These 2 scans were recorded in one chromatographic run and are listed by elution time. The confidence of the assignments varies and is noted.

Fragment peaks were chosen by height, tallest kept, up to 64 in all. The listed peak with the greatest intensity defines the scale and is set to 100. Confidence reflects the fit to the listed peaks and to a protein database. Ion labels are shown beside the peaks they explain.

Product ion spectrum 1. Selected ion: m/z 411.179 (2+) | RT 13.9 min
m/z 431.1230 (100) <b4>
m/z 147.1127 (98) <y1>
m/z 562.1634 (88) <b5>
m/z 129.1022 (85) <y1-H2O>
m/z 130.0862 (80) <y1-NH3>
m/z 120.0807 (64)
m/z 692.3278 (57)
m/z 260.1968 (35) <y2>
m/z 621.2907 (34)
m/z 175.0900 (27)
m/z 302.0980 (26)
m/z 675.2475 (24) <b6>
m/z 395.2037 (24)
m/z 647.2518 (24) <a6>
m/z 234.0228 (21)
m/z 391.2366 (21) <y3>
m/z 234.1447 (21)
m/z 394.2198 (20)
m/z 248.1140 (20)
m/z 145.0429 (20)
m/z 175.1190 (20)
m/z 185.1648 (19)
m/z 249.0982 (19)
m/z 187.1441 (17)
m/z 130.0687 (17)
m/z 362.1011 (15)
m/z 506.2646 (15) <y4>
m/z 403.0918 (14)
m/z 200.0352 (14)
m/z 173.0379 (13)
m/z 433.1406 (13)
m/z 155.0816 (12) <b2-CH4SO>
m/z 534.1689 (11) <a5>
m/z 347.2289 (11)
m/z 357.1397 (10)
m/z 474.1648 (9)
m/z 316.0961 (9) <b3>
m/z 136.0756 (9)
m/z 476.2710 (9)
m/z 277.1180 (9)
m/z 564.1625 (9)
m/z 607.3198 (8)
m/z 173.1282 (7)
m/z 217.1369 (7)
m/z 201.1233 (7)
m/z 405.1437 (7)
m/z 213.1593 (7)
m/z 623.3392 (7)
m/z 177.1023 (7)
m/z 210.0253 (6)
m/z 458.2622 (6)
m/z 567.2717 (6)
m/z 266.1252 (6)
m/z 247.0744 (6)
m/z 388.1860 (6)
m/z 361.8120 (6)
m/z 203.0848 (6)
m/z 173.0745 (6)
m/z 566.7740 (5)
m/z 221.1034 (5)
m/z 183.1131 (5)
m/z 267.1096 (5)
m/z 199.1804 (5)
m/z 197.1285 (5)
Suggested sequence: M(ox)AD(-h2o)DMLK, probability 50%

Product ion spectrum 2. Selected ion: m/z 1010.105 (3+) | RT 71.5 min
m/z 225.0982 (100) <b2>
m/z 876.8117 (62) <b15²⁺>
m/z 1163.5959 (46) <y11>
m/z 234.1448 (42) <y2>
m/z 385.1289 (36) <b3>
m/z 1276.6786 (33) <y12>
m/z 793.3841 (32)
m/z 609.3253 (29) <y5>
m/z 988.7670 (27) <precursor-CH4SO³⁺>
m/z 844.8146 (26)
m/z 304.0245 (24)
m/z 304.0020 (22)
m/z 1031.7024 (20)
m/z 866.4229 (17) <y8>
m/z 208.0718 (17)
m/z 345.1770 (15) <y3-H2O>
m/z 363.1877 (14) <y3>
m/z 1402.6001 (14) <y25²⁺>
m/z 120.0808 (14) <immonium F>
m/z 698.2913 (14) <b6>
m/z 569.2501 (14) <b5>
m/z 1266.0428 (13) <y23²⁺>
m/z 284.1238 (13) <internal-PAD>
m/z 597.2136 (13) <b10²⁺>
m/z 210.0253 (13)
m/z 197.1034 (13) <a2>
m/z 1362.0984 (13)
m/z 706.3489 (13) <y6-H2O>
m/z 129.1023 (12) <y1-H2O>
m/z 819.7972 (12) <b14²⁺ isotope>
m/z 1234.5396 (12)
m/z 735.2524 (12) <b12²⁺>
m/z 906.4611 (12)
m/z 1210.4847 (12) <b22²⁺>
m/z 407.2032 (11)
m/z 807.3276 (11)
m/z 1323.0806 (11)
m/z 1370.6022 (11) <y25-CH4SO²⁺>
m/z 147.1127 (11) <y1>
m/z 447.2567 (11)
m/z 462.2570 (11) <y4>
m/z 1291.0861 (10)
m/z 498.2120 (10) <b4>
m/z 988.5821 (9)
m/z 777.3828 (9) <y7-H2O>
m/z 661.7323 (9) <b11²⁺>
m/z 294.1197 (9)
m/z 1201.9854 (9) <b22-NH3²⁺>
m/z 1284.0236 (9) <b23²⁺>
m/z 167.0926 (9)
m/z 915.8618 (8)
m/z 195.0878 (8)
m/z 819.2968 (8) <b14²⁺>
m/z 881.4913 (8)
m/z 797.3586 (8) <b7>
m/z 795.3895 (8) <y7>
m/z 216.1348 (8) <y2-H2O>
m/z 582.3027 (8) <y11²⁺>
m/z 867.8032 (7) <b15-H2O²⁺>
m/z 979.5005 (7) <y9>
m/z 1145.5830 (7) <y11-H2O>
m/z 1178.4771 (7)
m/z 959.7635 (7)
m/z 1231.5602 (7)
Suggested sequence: SHC(cam)IAEVENDEM(ox)PADLPSLAADFVESK, carrying a potassium ion in place of a proton (+37.956 Da) at an undetermined site, probability 90%

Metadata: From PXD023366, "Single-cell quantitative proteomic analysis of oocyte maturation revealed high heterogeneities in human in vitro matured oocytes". Sample source (organism): Homo sapiens. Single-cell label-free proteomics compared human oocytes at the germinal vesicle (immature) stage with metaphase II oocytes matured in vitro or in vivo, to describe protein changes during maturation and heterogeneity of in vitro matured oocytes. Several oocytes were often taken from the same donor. Experimental condition: material: oocyte (single cell); time: metaphase II; treatment: in vitro maturation. Proteolytic enzyme: trypsin. The measurements used Q Exactive HF as the mass spectrometer and HCD for fragmentation.